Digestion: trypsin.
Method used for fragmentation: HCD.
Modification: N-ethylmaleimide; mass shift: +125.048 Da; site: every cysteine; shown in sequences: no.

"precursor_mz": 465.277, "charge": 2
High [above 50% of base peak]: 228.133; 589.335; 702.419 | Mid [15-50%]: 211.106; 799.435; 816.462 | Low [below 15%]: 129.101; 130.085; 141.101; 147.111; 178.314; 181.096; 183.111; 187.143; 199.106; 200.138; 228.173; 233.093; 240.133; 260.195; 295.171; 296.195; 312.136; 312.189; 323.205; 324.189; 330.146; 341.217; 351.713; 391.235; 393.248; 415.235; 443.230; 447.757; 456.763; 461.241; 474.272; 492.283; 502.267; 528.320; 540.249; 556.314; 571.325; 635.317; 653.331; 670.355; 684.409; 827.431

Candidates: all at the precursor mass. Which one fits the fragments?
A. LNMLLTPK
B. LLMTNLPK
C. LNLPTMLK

C, that is, LNLPTMLK. Matched ions (b and y): 5 for A, 2 for B and 12 for C.

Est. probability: 0.99
What each peak is: 129.10 is y(1)-H2O, 130.09 is y(1)-NH3, 147.11 is y(1), 181.10 is internal-PT-H2O, 199.11 is internal-PT, 200.14 is a(2), 211.11 is b(2)-NH3, 228.13 is b(2), 233.09 is internal-TM, 260.20 is y(2), 295.17 is y(5)++, 312.14 is internal-PTM-H2O, 312.19 is internal-LPT, 323.21 is b(3)-H2O, 324.19 is b(3)-NH3, 330.15 is internal-PTM, 341.22 is b(3), 351.71 is y(6)++, 391.24 is y(3), 443.23 is internal-LPTM, 456.76 is p-NH3++, 474.27 is y(4)-H2O, 492.28 is y(4), 571.33 is y(5)-H2O, 589.34 is y(5), 653.33 is b(6)-NH3, 670.36 is b(6), 684.41 is y(6)-H2O, 702.42 is y(6), 799.44 is y(7)-NH3, 816.46 is y(7)